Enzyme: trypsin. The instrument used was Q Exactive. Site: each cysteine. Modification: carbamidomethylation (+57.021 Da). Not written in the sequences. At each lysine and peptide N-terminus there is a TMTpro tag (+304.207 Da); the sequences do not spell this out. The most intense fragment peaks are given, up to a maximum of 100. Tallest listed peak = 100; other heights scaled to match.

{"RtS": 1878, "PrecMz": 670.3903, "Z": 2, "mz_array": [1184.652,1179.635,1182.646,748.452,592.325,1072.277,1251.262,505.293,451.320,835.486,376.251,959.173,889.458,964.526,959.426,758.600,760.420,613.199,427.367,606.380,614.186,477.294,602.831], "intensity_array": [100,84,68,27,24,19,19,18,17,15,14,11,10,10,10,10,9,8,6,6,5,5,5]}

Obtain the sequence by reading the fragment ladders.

The precursor's neutral mass is 1338.766 Da, given m/z 670.3903 and charge 2+.

For the y series, read from the C-terminus and start from water plus a proton (19.018):
y1 451.320: +432.302 = K(+304.21)
y(n) 748.452: +297.132 = residues left unassigned
y(n) 835.486: +87.034 = S
y(n) 964.526: +129.040 = E
Mass difference, last y ion to MH+: 375.25 = A with the terminal +304.21

b ions read from the N-terminal end; the starting point is a proton (1.007):
b1 376.251: +375.244 = A with the terminal +304.21
b2 505.293: +129.042 = E
b3 592.325: +87.032 = S
b5 760.420: +168.095 = a mass that would fit A + P
b6 889.458: +129.038 = E
Delta (MH+ - H2O - last b): 432.30 = K(+304.21)

So far the sequence reads AES<gap 168.095>EK, with masses in place of the unread parts.

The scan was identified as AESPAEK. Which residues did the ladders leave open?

Gap 168.095 -> PA (168.090)
Whole peptide: calculated 1338.764 Da, measured 1338.766.

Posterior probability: 0.99
Matched peaks: 376.251 [b1]; 451.320 [y1]; 477.294 [a2]; 505.293 [b2]; 592.325 [b3]; 748.452 [y4]; 760.420 [b5]; 835.486 [y5]; 889.458 [b6]; 964.526 [y6]